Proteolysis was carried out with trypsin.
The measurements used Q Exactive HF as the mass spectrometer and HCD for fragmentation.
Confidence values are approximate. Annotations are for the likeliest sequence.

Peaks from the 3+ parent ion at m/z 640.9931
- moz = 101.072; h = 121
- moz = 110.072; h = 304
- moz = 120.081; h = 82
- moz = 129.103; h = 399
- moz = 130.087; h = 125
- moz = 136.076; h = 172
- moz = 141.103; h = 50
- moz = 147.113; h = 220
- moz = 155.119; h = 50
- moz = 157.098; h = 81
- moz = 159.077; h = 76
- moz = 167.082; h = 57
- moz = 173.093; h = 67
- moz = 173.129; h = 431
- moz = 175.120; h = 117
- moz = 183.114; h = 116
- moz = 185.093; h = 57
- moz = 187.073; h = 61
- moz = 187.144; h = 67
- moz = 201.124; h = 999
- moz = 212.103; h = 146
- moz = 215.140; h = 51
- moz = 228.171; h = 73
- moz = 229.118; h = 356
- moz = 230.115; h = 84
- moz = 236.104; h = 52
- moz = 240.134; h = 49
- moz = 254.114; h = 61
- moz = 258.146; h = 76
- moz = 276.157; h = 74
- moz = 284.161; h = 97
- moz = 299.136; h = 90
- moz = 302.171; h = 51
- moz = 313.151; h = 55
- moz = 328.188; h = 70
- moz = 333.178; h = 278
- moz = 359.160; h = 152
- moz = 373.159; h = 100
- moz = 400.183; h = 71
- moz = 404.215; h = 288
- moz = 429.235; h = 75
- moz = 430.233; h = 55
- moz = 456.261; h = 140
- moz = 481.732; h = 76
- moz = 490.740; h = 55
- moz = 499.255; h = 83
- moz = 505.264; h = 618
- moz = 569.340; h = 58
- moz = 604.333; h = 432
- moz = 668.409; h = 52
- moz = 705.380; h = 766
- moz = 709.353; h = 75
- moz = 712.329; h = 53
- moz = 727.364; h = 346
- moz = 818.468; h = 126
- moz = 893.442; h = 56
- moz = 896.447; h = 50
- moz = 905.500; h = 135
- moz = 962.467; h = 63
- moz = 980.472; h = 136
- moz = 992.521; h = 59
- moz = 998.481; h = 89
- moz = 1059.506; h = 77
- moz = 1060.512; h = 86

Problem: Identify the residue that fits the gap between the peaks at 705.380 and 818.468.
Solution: Peak-to-peak difference 113.088; matches leucine or isoleucine (L/I), residue mass 113.084.

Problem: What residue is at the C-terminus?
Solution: The residue is lysine (K).

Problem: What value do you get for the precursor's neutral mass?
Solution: M = (m/z − 1.00728) × 3 = 1919.957 Da.

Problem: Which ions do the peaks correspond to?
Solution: y1 +K = 147.113 | y2 +E = 276.157 | y3 +G = 333.178 | y4 +A = 404.215 | y5 +T = 505.264 | y6 +V = 604.333 | y7 +T = 705.380 | y8 +L = 818.468 | y9 +S = 905.500 | y10 +S = 992.521 | y1-H2O = 129.103 | y1-NH3 = 130.087 | a3 = 258.146 | int(TAG-H2O) = 212.103 | int(TAG) = 230.115 | int(SLT-H2O) = 284.161 | int(SLT) = 302.171 | int(QSP) = 313.151 | int(DIV) = 328.188 | int(SPSS) = 359.160 | int(QSPS) = 400.183 | immonium Q = 101.072

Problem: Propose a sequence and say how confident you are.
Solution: GDIVMTQSPSSLTVTAGEK (confidence 99%)